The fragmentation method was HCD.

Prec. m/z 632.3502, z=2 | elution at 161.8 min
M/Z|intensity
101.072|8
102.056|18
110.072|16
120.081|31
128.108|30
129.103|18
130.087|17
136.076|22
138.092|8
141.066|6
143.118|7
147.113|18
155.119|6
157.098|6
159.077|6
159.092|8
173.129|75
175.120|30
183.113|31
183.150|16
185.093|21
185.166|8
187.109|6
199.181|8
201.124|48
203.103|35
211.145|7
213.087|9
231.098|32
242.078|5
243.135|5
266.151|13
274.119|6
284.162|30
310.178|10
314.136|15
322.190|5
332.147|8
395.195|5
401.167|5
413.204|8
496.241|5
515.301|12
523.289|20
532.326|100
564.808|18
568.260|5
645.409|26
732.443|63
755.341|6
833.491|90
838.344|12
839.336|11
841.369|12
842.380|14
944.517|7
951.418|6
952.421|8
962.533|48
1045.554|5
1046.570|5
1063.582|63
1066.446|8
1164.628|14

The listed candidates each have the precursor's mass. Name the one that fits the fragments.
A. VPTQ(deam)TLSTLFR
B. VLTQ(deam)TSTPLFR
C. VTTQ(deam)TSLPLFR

C, i.e. VTTQ(deam)TSLPLFR. Number of matched b and y ions: 3 for A, 4 for B and 10 for C.

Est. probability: 0.99
Assignments:
mz,ion
120.081,imm F
173.129,a2
175.120,y1
183.113,b2-H2O
183.150,internal LP-CO
185.093,internal TT-H2O
201.124,b2
203.103,internal TT
211.145,internal LP
213.087,internal TQ(deam)-H2O
231.098,internal TQ(deam)
284.162,b3-H2O
314.136,internal TTQ(deam)-H2O
322.190,y2
332.147,internal TTQ(deam)
413.204,b4-H2O
515.301,y4-NH3
523.289,y9-H2O²⁺
532.326,y4
645.409,y5
732.443,y6
833.491,y7
944.517,y8-H2O
962.533,y8
1063.582,y9
1164.628,y10